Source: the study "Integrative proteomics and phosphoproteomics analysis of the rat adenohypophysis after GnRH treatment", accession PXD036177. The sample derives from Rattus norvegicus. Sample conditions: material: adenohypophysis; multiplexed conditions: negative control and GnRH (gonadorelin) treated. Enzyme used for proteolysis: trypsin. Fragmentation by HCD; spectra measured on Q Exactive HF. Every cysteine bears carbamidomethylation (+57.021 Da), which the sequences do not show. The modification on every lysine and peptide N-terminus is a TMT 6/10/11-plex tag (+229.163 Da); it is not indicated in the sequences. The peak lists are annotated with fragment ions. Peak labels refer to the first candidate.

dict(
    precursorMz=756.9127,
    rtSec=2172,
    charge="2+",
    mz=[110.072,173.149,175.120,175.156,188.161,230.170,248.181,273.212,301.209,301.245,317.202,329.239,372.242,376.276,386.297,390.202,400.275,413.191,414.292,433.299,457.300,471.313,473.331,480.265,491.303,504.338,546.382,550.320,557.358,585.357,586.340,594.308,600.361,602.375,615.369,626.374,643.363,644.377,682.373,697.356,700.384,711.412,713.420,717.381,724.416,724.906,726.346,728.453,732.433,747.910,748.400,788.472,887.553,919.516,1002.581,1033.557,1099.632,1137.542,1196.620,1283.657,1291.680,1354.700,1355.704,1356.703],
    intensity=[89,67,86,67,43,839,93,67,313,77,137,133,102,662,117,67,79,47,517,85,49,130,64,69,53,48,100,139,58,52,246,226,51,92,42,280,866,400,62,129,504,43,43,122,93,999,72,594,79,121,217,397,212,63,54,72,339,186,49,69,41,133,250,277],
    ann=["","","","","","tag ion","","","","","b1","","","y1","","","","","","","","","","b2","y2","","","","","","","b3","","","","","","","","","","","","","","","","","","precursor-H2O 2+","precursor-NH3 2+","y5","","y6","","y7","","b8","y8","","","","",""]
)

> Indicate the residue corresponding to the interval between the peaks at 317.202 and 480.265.
The residue mass of tyrosine (Y) is 163.063, which matches the gap of 163.063.

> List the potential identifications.
SYNMPSLDK [99%]

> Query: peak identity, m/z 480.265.
Assignment for m/z 480.265: b2, i.e. the first 2 residues (SY), charge 1+.

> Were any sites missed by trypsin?
None were missed.

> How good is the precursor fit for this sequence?
Theoretical m/z = 756.9103, thus error = +3.2 ppm.

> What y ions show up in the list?
y1, y2, y5, y6, y7 and y8.